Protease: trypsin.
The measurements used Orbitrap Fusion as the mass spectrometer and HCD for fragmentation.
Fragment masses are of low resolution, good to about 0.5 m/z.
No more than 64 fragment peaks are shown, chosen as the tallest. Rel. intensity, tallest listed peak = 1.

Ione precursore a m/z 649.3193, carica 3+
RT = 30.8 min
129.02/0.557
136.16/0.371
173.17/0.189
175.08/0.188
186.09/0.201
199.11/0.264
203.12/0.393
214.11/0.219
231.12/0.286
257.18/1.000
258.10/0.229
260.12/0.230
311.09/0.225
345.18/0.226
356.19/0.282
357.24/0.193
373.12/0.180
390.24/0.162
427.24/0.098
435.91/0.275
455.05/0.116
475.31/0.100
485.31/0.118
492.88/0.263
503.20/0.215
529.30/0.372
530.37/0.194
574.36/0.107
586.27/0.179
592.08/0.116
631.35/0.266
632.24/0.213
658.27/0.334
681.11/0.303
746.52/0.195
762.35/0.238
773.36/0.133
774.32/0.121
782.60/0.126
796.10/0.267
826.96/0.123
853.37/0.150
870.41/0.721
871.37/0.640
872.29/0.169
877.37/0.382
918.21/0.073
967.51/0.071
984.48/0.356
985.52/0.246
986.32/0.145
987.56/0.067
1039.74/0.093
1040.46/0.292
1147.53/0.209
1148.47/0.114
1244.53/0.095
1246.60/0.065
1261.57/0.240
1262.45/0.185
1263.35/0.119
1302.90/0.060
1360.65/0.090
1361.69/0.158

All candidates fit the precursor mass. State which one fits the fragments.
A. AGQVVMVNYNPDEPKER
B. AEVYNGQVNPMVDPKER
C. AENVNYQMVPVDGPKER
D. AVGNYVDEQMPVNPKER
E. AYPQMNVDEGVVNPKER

Candidate A. b and y ions with a match: 21 for A, 4 for B, 4 for C, 3 for D and 2 for E.

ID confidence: 0.99
Matched peaks: 257.18 = b3, 870.41 = y7, 129.02 = b2, 877.37 = b16-H2O 2+, 529.30 = y4, 136.16 = immonium Y, 984.48 = y8, 658.27 = y5, 681.11 = y11 2+, 356.19 = b4, 435.91 = y7 2+, 796.10 = y13 2+, 631.35 = y10 2+, 492.88 = y8 2+, 985.52 = y8 M+1, 1261.57 = y10, 1147.53 = y9, 746.52 = y12 2+, 175.08 = y1, 1262.45 = y10 M+1, 586.27 = b6, 853.37 = y7-NH3, 773.36 = y6, 1148.47 = y9 M+1, 574.36 = y9 2+, 427.24 = a5, 1244.53 = y10-NH3, 1360.65 = y11, 967.51 = y8-NH3